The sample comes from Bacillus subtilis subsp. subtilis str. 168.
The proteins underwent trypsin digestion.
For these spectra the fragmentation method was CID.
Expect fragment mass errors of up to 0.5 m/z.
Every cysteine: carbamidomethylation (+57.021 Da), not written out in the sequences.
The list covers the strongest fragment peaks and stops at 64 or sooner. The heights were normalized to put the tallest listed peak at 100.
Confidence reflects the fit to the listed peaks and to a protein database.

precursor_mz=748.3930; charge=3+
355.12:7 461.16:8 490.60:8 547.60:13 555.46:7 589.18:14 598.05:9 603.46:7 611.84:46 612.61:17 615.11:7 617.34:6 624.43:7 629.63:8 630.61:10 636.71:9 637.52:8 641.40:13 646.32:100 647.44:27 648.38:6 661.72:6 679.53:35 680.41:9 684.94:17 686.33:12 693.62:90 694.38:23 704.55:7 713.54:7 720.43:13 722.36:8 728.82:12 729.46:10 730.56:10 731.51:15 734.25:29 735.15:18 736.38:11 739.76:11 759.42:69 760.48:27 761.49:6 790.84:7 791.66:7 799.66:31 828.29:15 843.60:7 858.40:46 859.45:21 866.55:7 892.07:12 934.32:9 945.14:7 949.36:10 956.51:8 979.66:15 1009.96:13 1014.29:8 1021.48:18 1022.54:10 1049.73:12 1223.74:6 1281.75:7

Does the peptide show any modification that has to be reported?
No, none to report.

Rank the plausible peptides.
1. PQEIREILNEYVIGQDQAK: 0.99

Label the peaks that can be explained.
b3 (355.12), y4 (461.16), b9++ (547.60), y5 (589.18), b10++ (611.84), b5 (624.43), y16+++ (630.61), y6 (646.32), y6 isotope (647.44), b11++ (693.62), y7 (759.42), y7 isotope (760.48), b13++ (799.66), b14++ (828.29), y8 (858.40), y8 isotope (859.45), b7 (866.55), b15++ (892.07), y16++ (945.14), b16++ (949.36), b8 (979.66), y17++ (1009.96), y9 (1021.48), y9 isotope (1022.54)

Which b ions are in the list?
b3, b5, b7, b8, b9, b10, b11, b13, b14, b15 and b16.